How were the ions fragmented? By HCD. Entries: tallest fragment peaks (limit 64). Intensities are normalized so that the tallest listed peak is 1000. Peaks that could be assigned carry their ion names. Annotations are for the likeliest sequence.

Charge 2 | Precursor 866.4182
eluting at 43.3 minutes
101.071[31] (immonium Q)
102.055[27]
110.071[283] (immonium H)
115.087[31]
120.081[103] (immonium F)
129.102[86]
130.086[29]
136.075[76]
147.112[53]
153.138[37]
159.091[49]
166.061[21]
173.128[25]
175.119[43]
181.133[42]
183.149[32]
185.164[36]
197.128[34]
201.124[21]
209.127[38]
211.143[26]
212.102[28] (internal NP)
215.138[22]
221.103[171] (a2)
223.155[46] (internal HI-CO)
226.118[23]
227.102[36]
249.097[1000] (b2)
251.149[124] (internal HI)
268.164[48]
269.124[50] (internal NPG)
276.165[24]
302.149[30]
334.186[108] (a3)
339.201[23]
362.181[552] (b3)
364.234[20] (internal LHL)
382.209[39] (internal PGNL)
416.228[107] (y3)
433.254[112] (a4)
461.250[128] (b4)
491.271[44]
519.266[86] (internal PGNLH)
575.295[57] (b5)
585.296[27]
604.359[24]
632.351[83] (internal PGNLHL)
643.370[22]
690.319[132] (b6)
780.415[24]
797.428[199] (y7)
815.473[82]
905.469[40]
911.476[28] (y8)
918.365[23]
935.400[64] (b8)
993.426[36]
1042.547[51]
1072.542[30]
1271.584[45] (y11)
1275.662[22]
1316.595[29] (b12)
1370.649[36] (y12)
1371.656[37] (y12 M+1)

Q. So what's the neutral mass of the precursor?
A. The expression (m/z − 1.00728) × 2 evaluates to 1730.822 Da.

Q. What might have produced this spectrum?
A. (pyro)-QHIVNDMNPGNLHLF
Certainty: 99%
Alternative assignments: nothing close

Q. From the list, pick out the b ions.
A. b2, b3, b4, b5, b6, b8 and b12.

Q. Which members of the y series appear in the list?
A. y3, y7, y8, y11 and y12.